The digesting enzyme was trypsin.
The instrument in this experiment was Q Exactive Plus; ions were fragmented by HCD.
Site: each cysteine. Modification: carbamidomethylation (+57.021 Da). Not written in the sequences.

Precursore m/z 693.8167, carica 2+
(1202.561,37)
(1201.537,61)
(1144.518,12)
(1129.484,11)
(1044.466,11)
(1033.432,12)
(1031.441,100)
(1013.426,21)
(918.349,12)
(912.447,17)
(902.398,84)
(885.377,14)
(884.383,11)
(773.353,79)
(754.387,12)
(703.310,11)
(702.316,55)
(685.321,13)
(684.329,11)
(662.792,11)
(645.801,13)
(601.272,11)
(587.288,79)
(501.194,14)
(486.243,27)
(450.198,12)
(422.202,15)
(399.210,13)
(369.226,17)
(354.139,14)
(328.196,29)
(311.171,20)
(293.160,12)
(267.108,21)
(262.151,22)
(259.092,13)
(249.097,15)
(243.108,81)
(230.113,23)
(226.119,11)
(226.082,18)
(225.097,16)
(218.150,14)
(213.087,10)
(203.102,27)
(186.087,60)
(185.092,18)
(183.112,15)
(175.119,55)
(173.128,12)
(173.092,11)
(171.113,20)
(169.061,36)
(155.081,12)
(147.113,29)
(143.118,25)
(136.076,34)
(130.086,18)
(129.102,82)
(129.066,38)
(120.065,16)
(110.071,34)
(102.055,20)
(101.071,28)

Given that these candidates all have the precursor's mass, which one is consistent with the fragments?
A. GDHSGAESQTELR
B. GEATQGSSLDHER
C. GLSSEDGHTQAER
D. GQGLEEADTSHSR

Answer: D

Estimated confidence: almost certain
Peak assignments:
y9	1031.441
y8	902.398
b3	243.108
y5	587.288
y7	773.353
y11	1201.537
b2	186.087
y1	175.119
y6	702.316
b2-NH3	169.061
H immonium	110.071
Q immonium	101.071
y4	486.243
internal GL-CO	143.118
y2	262.151
y9-H2O	1013.426
E immonium	102.055
internal GL	171.113
b3-NH3	226.082
b3-H2O	225.097
y8-NH3	885.377
y3	399.210
b7	685.321
internal EE	259.092
y10	1144.518
y11 2+	601.272
y8-H2O	884.383